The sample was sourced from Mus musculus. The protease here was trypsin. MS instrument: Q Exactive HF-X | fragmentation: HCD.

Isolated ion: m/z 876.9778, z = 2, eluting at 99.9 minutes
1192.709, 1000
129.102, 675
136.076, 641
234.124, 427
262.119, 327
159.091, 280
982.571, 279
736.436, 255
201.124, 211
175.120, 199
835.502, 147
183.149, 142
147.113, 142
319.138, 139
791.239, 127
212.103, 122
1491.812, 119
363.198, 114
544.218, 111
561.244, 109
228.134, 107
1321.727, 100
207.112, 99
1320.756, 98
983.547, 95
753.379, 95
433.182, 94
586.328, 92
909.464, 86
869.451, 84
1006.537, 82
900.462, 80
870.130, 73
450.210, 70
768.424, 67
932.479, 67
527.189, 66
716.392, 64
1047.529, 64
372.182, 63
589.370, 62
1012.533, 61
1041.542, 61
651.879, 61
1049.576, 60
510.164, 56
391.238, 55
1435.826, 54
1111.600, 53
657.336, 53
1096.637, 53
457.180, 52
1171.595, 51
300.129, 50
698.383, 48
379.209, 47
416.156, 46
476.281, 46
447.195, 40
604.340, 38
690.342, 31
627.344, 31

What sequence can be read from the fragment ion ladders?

A neutral mass of 1751.941 Da follows from the precursor at m/z 876.9778 with charge 2+.

y ladder (C-terminus first), start = water + proton (19.018):
y1 175.120: +156.102 = R
y3 363.198: +188.078 = a gap, perhaps G + M, or S + T
y4 476.281: +113.083 = L/I
y5 589.370: +113.089 = L/I
y6 736.436: +147.066 = F
y7 835.502: +99.066 = V
y8 982.571: +147.069 = F
y10 1192.709: +210.138 = a gap, perhaps L/I + P
y11 1320.756: +128.047 = Q
y13 1491.812: +171.056 = a gap, perhaps G + N
Delta mass, final y ion to intact peptide (MH+): 261.14 = a gap, left open

Beginning at a proton (1.007), read the b ions from the N-terminus:
b2 262.119: +261.112 = a gap, perhaps F + N
b3 319.138: +57.019 = G
b4 433.182: +114.044 = N
b5 561.244: +128.062 = Q

The steps fix [261.112 Da]GNQ[210.138 Da]FVFLL[188.078 Da]R, where a mass stands for residues that they leave open. Any L could be I.

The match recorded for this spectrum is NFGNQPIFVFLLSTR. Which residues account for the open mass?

Gap 261.112 -> NF (261.111)
Gap 210.138 -> PI (210.137)
Gap 188.078 -> ST (188.080)
Total: 1751.936 Da calculated, 1751.941 Da from the precursor.

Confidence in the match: 99%
Fragment annotation: 175.120 y1; 363.198 y3; 476.281 y4; 589.370 y5; 736.436 y6; 835.502 y7; 982.571 y8; 1192.709 y10; 1320.756 y11; 1491.812 y13; 262.119 b2; 319.138 b3; 433.182 b4; 561.244 b5; 651.879 y11-H2O^2+; 416.156 b4-NH3; 544.218 b5-NH3; 753.379 b7-H2O; 234.124 a2; 201.124 internal LS; 300.129 internal GNQ; 447.195 internal FGNQ